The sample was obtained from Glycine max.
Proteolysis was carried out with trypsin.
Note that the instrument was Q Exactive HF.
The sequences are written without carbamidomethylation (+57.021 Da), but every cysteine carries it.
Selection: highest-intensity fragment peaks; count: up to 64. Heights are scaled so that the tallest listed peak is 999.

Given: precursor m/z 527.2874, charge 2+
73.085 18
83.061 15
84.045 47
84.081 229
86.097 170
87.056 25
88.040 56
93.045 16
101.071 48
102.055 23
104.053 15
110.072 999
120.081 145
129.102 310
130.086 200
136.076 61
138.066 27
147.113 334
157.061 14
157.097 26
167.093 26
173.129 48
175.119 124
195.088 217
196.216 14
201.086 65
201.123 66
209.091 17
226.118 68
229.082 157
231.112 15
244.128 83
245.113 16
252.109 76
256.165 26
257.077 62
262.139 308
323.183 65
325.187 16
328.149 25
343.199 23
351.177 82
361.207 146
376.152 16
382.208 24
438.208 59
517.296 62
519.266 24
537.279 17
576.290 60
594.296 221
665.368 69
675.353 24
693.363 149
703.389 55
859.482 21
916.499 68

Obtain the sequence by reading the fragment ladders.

In neutral form, the 2+ precursor at m/z 527.2874 has a mass of 1052.560 Da.

y series, read from the C-terminus, beginning at water plus a proton (19.018):
y1 147.113: +128.095 = K
y2 262.139: +115.026 = D
y3 361.207: +99.068 = V
y 517.296: +156.089 = perhaps R, or G + V (order unknown)
y 703.389: +186.093 = perhaps W, or S + V (order unknown)
y 859.482: +156.093 = perhaps R, or G + V (order unknown)
y 916.499: +57.017 = G
The gap from the last y ion to the whole peptide (MH+) is 137.07, which corresponds to H

b ladder (N-terminus first), start = proton (1.007):
b2 195.088: +194.081 = perhaps G + H (order unknown)
b3 252.109: +57.021 = G
b4 351.177: +99.068 = V
b5 438.208: +87.031 = S
b6 537.279: +99.071 = V
b7 594.296: +57.017 = G
b8 693.363: +99.067 = V
Remaining mass between the last b ion and MH+ - H2O: 342.19 = perhaps R + W (order unknown)

Matched to HGGVSVGVVDK, 1052.561 Da calc.

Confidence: 99%
Fragment ions: 84.081 = imm K-NH3; 88.040 = imm D; 110.072 = imm H; 129.102 = y1-H2O; 130.086 = y1-NH3; 147.113 = y1; 157.097 = GV internal; 167.093 = a2; 195.088 = b2; 244.128 = y2-H2O; 245.113 = y2-NH3; 252.109 = b3; 256.165 = VGV internal; 262.139 = y2; 323.183 = a4; 343.199 = y3-H2O; 351.177 = b4; 361.207 = y3; 438.208 = b5; 517.296 = y5; 519.266 = b6-H2O; 537.279 = b6; 576.290 = b7-H2O; 594.296 = b7; 665.368 = a8; 675.353 = b8-H2O; 693.363 = b8; 703.389 = y7; 859.482 = y9; 916.499 = y10